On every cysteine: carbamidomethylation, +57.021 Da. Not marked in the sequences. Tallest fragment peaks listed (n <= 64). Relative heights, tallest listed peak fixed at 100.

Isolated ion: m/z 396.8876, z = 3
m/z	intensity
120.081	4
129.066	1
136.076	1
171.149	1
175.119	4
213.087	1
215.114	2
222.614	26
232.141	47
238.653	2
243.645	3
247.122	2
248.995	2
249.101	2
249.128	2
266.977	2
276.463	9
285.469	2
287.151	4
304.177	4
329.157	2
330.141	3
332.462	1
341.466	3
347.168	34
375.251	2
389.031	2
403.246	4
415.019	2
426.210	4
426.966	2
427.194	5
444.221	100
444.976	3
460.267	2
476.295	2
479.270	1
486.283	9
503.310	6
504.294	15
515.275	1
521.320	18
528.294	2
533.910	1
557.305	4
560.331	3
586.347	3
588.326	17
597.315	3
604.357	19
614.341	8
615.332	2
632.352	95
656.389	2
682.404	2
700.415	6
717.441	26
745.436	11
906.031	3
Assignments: 175.119 is y1+ +R, 232.141 is y2+ +G, 347.168 is y3+ +N[Deamidated], 444.221 is y4+ +P, 222.614 is y4++, 557.305 is y5+ +L, 304.177 is b2+ +FR, 403.246 is b3+ +V, 504.294 is b4+ +T, 632.352 is b5+ +Q, 745.436 is b6+ +L, 215.114 is y2-NH3+, 329.157 is y3-H2O+, 330.141 is y3-NH3+, 426.210 is y4-H2O+, 427.194 is y4-NH3+, 287.151 is b2-NH3+, 486.283 is b4-H2O+, 243.645 is b4-H2O++, 614.341 is b5-H2O+, 615.332 is b5-NH3+, 375.251 is a3+, 476.295 is a4+, 604.357 is a5+, 717.441 is a6+, 213.087 is internal PN[Deamidated], 120.081 is imm(F)
ID: FRVTQLPN[Deamidated]GR
Est. probability: 0.99
Chemical formula: C52H85N17O15
Precursor mass error: -0.1 ppm
Explained intensity: 80%
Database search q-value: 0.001
Protein: Programmed cell death protein 1 (PDCD1, Q15116)
Organism: Homo sapiens
Precursor neutral mass: 1187.641 Da
Stretches of unproven order: F1-R2

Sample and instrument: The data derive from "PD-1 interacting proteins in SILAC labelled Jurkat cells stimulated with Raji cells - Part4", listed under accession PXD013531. Species of origin: Homo sapiens. Sample details: strain: Jurkat T cells with heavy-labelled Raji B cells; material: PD-1-OST affinity-purified complexes from cell lysate; extract: Strep-Tactin affinity purification. Peptides were produced with trypsin as the protease. Mass spectrometer: Orbitrap Fusion Lumos. Fragment m/z values are singly charged equivalents where a charge could be assigned, and as recorded otherwise.